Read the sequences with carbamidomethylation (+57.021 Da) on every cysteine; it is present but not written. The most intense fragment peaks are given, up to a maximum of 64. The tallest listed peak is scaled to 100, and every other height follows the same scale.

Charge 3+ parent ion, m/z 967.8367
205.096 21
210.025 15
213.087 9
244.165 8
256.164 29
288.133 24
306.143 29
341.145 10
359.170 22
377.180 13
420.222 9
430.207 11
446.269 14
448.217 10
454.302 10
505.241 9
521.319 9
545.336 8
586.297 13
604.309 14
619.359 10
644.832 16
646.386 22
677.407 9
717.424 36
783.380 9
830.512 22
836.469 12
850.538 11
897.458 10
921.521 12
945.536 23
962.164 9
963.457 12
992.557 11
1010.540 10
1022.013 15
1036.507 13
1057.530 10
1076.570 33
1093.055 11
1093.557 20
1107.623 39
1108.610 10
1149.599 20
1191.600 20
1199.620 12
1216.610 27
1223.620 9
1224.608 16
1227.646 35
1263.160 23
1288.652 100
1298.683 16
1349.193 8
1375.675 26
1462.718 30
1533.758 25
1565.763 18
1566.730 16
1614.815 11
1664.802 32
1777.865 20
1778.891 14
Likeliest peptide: GFTAAGVLAAHKIMASSPDMDLATVSALR (firm, 99%)
PTMs: none
Precursor error: -0.2 ppm
Matched intensity: 72%
Backbone bonds with an ion: 22 of 28
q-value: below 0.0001
Species: Homo sapiens
Precursor neutral mass: 2900.488 Da
Order not shown by the fragments: G1-F2, L8-A9, H11-K12, S26-R29
Assigned peaks: 205.096: b2 | 213.087: PD internal | 256.164: LAA internal | 288.133: b3-H2O | 306.143: b3 | 359.170: b4-H2O | 377.180: b4 | 420.222: a5 | 430.207: b5-H2O | 446.269: y4 | 448.217: b5 | 505.241: b6 | 545.336: y5 | 586.297: b7-H2O | 604.309: b7 | 619.359: b13 2+ | 644.832: y12 2+ | 646.386: y6 | 717.424: y7 | 830.512: y8 | 945.536: y9 | 962.164: precursor-NH3 3+ | 1022.013: y19 2+ | 1036.507: b21 2+ | 1057.530: y20 2+ | 1076.570: y10 | 1093.055: b22 2+ | 1093.557: b22 2+ M+1 | 1149.599: y22 2+ | 1191.600: y11 | 1227.646: y24 2+ | 1263.160: y25 2+ | 1288.652: y12 | 1298.683: y26 2+ | 1349.193: y27 2+ | 1375.675: y13 | 1462.718: y14 | 1533.758: y15 | 1664.802: y16 | 1777.865: y17

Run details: Organisms in this study: Homo sapiens and Mus musculus. Digestion was done with trypsin. Which instrument? Q Exactive.